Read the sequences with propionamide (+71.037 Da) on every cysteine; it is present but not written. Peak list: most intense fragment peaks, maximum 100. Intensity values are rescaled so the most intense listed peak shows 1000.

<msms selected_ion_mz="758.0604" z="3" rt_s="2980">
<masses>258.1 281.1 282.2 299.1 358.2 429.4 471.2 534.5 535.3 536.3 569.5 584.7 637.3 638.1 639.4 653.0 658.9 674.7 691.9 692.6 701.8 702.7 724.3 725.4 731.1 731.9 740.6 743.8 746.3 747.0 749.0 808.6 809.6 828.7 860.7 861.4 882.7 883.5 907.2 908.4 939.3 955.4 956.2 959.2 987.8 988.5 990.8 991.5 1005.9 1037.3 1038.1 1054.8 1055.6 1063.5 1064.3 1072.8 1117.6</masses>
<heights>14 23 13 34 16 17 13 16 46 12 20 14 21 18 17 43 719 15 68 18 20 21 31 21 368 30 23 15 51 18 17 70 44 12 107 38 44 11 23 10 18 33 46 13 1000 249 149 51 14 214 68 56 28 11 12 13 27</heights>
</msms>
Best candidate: QAVPLM[Oxidation]ITERPLVGTDMEQK, high, 99%
Monoisotopic mass: 2271.1603 Da
Mass error: -0.4 ppm
Stretches of unproven order: Q1-A2, P4-L5, M6-E9, P11-D16, M17-K20
Identified fragments: 281.1 (b3-H2O), 299.1 (b3), 535.3 (y4), 536.3 (y4 isotope), 569.5 (b10-H2O²⁺), 637.3 (y11²⁺), 658.9 (y17³⁺), 691.9 (y18³⁺), 860.7 (b16-H2O²⁺), 882.7 (y15²⁺), 987.8 (y17²⁺), 990.8 (b18-H2O²⁺), 1037.3 (y18²⁺), 1054.8 (b19-H2O²⁺), 1117.6 (y10)

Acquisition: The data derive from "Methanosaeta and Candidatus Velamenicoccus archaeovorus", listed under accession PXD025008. Sample details: run type: fraction series; organism: Methanosaeta and Candidatus Velamenicoccus archaeovorus (enrichment culture); material: cells; medium: methanogenic medium with limonene as carbon source; extract: 10 000 S pellet (10kS cells); fraction: gel slice 02. Proteolysis: trypsin. Acquisition: CID on LTQ Orbitrap Velos. Fragment tolerance: 0.5 m/z.